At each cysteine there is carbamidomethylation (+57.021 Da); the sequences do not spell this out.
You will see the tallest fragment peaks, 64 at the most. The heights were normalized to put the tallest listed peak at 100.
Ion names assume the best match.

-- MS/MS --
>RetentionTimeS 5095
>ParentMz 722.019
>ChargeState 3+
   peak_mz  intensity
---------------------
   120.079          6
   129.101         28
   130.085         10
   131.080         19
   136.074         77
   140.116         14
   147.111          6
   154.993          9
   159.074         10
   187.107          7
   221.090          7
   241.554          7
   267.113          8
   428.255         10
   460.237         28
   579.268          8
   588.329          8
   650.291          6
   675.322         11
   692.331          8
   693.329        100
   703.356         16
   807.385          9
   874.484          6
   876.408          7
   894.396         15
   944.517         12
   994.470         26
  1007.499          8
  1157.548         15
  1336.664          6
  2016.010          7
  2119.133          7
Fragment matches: 120.079 is Imm-F; 129.101 is y1-H2O; 130.085 is y1-NH3; 131.080 is a2; 136.074 is Imm-Y; 147.111 is y1; 159.074 is b2; 221.090 is int(YG); 460.237 is y4; 579.268 is b5; 588.329 is y5; 675.322 is b6-NH3; 703.356 is y6; 807.385 is b7; 876.408 is b8-H2O; 894.396 is b8; 994.470 is y9; 1007.499 is b9; 1157.548 is y10
Possible identities:
1. SAYEKLDSIYGSFDKPSEK (almost certain, 99%)
Matched intensity: 60%; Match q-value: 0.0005; Order taken from the database: S1-A2, Y3-K5, L6-D7, G11-F13, P16-E18

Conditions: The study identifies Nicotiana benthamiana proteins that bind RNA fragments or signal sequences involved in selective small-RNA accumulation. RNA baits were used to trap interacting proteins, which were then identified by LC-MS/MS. Sample details: organism: Nicotiana benthamiana. Digestion of the proteins employed trypsin. MS/MS on Orbitrap Exploris 480, fragmentation by HCD.